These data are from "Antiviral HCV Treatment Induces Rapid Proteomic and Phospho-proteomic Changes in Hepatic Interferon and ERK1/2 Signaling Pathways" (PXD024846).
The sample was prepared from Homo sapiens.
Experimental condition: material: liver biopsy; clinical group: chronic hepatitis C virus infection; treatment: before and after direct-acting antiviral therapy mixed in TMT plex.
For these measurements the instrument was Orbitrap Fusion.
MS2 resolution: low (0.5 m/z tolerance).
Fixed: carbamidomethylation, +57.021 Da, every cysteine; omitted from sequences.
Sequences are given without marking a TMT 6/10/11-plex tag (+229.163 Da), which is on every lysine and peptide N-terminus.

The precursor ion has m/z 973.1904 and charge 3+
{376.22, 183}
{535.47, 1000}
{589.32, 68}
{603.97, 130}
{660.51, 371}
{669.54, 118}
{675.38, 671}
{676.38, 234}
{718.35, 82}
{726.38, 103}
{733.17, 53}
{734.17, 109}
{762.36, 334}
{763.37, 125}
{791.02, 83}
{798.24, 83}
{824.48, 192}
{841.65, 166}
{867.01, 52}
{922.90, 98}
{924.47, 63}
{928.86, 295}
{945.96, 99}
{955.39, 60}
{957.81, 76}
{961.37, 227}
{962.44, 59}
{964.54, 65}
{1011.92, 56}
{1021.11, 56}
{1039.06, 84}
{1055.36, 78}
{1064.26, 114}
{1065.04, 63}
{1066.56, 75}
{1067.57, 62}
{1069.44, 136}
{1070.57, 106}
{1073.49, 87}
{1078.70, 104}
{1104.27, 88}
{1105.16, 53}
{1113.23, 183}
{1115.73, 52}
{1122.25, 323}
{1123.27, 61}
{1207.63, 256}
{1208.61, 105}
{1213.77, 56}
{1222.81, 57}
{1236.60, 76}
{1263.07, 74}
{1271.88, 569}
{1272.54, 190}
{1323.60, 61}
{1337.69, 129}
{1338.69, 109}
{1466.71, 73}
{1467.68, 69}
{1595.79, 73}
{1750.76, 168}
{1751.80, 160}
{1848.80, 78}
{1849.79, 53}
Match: TPSPLVLEGTIEQSS(+79.97)PPLSPTTK
Confidence: 0.90
Other possibilities: TPSPLVLEGTIEQS(+79.97)SPPLSPTTK (0.10)
PTMs: phosphorylation on S15
Mass error: -0.3 ppm
Protein: Lymphocyte-specific protein 1 (LSP1, P33241)
Observed mass: 2916.549 Da
Order not fixed by the main ion series: T1-V6, L7-E8, G9-I11, P16-L18, P20-T22
Fragment matches, assuming the first: 376.22 (y1) | 535.47 (y8^2) | 660.51 (b11-18^2) | 669.54 (b11^2) | 675.38 (y4) | 676.38 (y4 iso1) | 726.38 (y11^2) | 734.17 (b12^2) | 762.36 (y5) | 763.37 (y5 iso1) | 791.02 (y12^2) | 798.24 (b13^2 or y13-98^2) | 824.48 (b6) | 841.65 (b14^2) | 924.47 (b16-98^2) | 964.54 (b16-18^2) | 1066.56 (b8) | 1067.57 (b8 iso1) | 1069.44 (y8 or b18-18^2) | 1073.49 (b19-98^2) | 1078.70 (b18^2) | 1113.23 (b19-18^2) | 1122.25 (b19^2) | 1207.63 (b10-17) | 1208.61 (b10-17 iso1) | 1222.81 (b22-98^2) | 1236.60 (y9) | 1271.88 (b22^2) | 1323.60 (y10) | 1337.69 (b11) | 1338.69 (b11 iso1) | 1466.71 (b12) | 1467.68 (b12 iso1) | 1595.79 (y13-98) | 1848.80 (b15) | 1849.79 (b15 iso1)